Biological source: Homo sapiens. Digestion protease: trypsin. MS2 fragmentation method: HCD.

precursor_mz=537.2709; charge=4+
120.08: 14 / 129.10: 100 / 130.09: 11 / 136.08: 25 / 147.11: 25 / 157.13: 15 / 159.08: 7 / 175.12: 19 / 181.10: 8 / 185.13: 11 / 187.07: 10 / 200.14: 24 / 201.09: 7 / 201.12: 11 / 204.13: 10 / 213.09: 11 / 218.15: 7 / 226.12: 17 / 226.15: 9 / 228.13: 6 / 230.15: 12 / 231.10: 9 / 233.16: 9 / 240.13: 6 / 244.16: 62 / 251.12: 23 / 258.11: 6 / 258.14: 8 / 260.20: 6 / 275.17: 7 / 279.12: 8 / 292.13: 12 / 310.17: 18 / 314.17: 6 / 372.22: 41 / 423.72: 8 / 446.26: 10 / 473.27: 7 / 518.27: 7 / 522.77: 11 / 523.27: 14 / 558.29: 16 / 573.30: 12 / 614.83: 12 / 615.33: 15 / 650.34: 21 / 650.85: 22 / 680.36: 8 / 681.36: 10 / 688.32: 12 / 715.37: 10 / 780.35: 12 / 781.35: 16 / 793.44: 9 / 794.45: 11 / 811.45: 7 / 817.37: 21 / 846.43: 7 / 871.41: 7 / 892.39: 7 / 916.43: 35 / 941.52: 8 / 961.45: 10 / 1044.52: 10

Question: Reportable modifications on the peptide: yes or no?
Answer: Negative.

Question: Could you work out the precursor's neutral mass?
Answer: 2145.054 Da, obtained as 4 × (m/z − 1.00728).

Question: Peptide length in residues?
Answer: Number of residues: 20.

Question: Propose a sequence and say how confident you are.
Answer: TKTENSGEALAKVEDSNPQK
ID confidence: very high, 99%

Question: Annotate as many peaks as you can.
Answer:
129.10 y1-H2O
130.09 y1-NH3
147.11 y1
230.15 b2
258.11 int. GEA
258.14 y2-NH3
275.17 y2
314.17 b3-NH3
372.22 y3
522.77 y9++
523.27 y9++ isotope
558.29 y10++
573.30 y5
614.83 y11++
615.33 y11++ isotope
650.34 y12++
650.85 y12++ isotope
688.32 y6
817.37 y7
916.43 y8
1044.52 y9

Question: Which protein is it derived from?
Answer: Thymocyte nuclear protein 1 (THYN1, Q9P016), residues 23 to 42.